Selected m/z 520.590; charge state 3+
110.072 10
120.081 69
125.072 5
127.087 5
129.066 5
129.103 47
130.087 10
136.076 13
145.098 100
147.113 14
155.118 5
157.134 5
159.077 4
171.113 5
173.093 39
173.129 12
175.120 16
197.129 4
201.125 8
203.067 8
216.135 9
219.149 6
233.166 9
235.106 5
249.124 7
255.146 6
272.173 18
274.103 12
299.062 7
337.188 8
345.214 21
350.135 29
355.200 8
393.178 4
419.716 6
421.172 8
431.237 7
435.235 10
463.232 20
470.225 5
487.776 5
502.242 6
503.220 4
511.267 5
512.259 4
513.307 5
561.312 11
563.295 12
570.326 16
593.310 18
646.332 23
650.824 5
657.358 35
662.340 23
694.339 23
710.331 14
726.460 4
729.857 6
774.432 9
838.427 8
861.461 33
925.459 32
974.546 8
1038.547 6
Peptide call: TASDFISKM(+15.99)QYPR
Estimated probability: 99%
Modified residues: oxidation on M9; Elemental formula: C68H106N18O22S; Monoisotopic mass: 1558.7450 Da; Share of listed intensity explained: 70%; Bond coverage: 12 of 12; Protein: Gelsolin (Gsn, P13020); Position in protein: 359-371; Precursor neutral mass: 1558.748 Da
Peak annotations: imm(F) (120.08) | imm(Y) (136.08) | a2 (145.10) | internal AS (159.08) | b2 (173.09) | internal IS-CO (173.13) | y1 (175.12) | internal IS (201.13) | internal SD (203.07) | internal SK (216.14) | y2-NH3 (255.15) | y2 (272.17) | internal ASD (274.10) | internal SDF (350.14) | y6^2 (419.72) | internal ASDF (421.17) | y7-CH4SO^2 (431.24) | y3 (435.24) | y7^2 (463.23) | y8-NH3^2 (511.27) | y9-CH4SO^2 (561.31) | y4 (563.30) | y9^2 (593.31) | y5-CH4SO (646.33) | y10^2 (650.82) | y11-CH4SO^2 (662.34) | y11^2 (694.34) | y5 (710.33) | y12^2 (729.86) | y6-CH4SO (774.43) | y6 (838.43) | y7-CH4SO (861.46) | y7 (925.46) | y8-CH4SO (974.55) | y8 (1038.55)

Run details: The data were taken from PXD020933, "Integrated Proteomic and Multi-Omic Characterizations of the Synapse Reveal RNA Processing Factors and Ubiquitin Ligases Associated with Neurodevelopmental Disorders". The study's record names Homo sapiens and Mus musculus. Sample details: material: cortex; genotype: wild type; treatment: immunoprecipitation with anti-CUL3; time: adult; extract: immunoprecipitate. Proteins were subjected to digestion with trypsin. Spectra from Q Exactive, fragmentation method HCD.